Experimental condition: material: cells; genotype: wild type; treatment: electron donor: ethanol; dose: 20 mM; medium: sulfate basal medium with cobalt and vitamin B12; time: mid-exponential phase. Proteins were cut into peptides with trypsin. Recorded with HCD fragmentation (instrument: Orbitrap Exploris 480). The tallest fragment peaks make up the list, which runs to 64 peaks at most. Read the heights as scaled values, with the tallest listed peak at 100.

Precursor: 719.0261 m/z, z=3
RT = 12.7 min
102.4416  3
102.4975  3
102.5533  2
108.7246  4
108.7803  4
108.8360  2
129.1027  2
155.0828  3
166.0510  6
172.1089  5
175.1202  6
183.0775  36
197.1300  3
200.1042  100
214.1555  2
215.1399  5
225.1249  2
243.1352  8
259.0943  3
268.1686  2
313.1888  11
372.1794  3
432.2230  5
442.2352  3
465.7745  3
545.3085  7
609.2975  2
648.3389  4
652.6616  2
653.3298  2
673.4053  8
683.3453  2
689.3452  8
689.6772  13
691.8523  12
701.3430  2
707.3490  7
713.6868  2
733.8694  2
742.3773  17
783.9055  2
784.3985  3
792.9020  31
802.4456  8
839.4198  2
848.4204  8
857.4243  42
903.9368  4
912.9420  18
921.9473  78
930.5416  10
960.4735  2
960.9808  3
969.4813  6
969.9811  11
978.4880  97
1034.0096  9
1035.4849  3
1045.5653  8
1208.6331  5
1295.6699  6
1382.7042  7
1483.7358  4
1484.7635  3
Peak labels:
172.11  a2
175.12  y1
183.08  b2-NH3
200.10  b2
215.14  IE-CO internal
225.12  IE-H2O internal
243.14  IE internal
259.09  EE internal
313.19  b3
372.18  IEE internal
432.22  y3
442.24  b4
465.77  y7 2+
545.31  y4
648.34  y10 2+
652.66  y16 3+
673.41  y5
683.35  y11-NH3 2+
691.85  y11 2+
733.87  y12-NH3 2+
742.38  y12 2+
792.90  y13 2+
802.45  y6
848.42  y14-H2O 2+
857.42  y14 2+
912.94  y15-H2O 2+
921.95  y15 2+
930.54  y7
969.48  y16-H2O 2+
969.98  y16-NH3 2+
978.49  y16 2+
1034.01  y17-NH3 2+
1045.57  y8
1208.63  y9
1295.67  y10
1382.70  y11
1483.74  y12
First choice: AQIEETTSSYDKEKLQER
Certainty: high, 99%
Mods: none; Molecular formula: C90H147N25O36; Backbone bonds with an ion: 15 of 17; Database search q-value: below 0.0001; Protein: Chaperonin GroEL (groL, A0A4V0YRB5); Position in protein: 351-368; Order not fixed by the main ion series: A1-Q2, Q16-E17